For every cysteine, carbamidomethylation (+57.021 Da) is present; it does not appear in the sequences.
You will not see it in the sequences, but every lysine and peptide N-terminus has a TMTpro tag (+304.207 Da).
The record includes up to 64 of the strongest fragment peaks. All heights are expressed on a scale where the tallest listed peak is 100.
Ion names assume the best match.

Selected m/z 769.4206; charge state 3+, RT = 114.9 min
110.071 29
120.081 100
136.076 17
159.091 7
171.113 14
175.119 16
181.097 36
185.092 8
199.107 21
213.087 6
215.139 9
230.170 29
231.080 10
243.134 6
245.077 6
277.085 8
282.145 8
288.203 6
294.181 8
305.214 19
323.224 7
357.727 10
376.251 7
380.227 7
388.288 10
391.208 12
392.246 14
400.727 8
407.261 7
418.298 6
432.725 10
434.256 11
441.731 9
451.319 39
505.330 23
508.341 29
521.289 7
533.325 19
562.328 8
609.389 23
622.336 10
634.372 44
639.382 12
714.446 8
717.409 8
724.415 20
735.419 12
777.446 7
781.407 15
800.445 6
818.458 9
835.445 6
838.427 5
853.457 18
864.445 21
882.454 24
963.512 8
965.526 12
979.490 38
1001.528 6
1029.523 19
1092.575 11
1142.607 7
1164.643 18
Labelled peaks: y1+ (451.319), y2+ (508.341), y3+ (609.389), y4+ (724.415), y5+ (853.457), y8+ (1164.643), b1+ (392.246), b2+ (505.330), b3+ (634.372), b4+ (781.407), b5+ (882.454), b6+ (1029.523), b7+ (1142.607), y5-H2O+ (835.445), b4-CH4SO+ (717.409), b5-CH4SO+ (818.458), b5-H2O+ (864.445), b6-CH4SO+ (965.526), a6+ (1001.528), int(PT-CO) (171.113), int(PT-H2O) (181.097), int(PT) (199.107), int(TI) (215.139), int(LE) (243.134), int(ED) (245.077), int(EM[+15.9949]) (277.085), immonium F (120.081), tag ion (305.214)
Interpretation: SLEM[+15.9949]TFIPTIEDTGK (confidence 99%)
Modified residues: oxidation on M4; Calculated mass: 2305.2372 Da; Precursor error: +1.2 ppm; Bonds covered: 12 of 14; From protein: Vascular cell adhesion protein 1 (VCAM1, P19320); Residues: 465-479; Observed mass: 2305.240 Da; Order not fixed by the main ion series: P8-I10

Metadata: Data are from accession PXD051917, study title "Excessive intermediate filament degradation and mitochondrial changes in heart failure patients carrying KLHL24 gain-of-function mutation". Sampled organism(s): Homo sapiens. Proteolysis was carried out with trypsin. MS/MS on Orbitrap Exploris 480, fragmentation by HCD.